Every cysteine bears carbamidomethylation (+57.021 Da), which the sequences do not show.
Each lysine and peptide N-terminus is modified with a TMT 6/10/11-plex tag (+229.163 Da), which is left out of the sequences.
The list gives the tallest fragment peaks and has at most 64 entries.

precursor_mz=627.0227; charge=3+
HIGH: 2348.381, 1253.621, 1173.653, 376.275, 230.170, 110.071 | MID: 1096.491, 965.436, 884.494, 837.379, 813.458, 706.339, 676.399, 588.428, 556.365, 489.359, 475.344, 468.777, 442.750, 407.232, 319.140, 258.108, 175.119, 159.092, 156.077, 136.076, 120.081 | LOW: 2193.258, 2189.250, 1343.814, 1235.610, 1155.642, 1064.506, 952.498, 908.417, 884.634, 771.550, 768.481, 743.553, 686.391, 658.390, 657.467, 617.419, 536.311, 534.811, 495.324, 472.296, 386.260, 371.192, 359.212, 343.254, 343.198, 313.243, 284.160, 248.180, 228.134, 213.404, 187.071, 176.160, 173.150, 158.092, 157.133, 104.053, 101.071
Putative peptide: TCSQMAGVVQLVK [very high, 99%]
Mods: only the fixed ones; Molecular formula: C75[13C]8H145N19[15N]2O23S2; Theoretical neutral mass: 1878.0473 Da; Intensity explained: 31%; From protein: Mitochondrial potassium channel (CCDC51, Q96ER9); Protein positions: 330-342; Taxon: Homo sapiens; Measured neutral mass: 1878.046 Da; Order not fixed by the main ion series: T1-Q4, V9-Q10
Fragment matches: 101.07 immonium Q, 104.05 immonium M, 230.17 cleaved tag, 376.28 y_1, 475.34 y_2, 588.43 y_3, 686.39 y_11-NH3 2+, 706.34 b_4, 837.38 b_5, 908.42 b_6, 965.44 b_7, 1064.51 b_8

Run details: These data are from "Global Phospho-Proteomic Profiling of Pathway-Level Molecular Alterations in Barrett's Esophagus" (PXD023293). The sample was prepared from Homo sapiens. Sample conditions: material: esophageal biopsy; multiplexed: Barrett's esophagus, paired adjacent normal and non-Barrett's control biopsies. The proteins were cleaved with trypsin. MS instrument: Q Exactive HF-X. Peaks come from MaxQuant's processed lists, in which most multiply charged fragments are given as 1+.